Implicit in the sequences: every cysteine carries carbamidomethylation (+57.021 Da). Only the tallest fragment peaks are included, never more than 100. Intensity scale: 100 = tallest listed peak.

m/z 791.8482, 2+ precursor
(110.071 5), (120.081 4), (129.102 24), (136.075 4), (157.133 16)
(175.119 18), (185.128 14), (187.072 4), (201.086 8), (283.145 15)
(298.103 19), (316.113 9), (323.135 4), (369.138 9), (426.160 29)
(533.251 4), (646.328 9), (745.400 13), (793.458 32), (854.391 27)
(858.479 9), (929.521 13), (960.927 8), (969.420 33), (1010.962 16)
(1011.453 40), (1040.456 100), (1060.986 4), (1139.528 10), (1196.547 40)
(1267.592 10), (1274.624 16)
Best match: EGEAGVADYQAWMR, probability 99%
Modifications: none
Molecular formula: C68H99N19O23S
Error: -4.0 ppm
Protein: Cupin fold metalloprotein WbuC cupin domain-containing protein (PP_0748, Q88PV0)
Measured neutral mass: 1581.682 Da
Order not shown by the fragments: E1-G2, Y9-M13
Peak annotations: {"immonium Y": 136.075, "y1": 175.119, "b2": 187.072, "internal EA": 201.086, "b3-H2O": 298.103, "b3": 316.113, "b4-H2O": 369.138, "b5-H2O": 426.160, "y6": 854.391, "y7": 969.420, "y8": 1040.456, "y9": 1139.528, "y10": 1196.547, "y11": 1267.592}

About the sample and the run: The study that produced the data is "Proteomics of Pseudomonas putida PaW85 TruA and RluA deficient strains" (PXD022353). This sample is of Pseudomonas putida KT2440 origin. The protease used was trypsin. MS used: LTQ Orbitrap XL.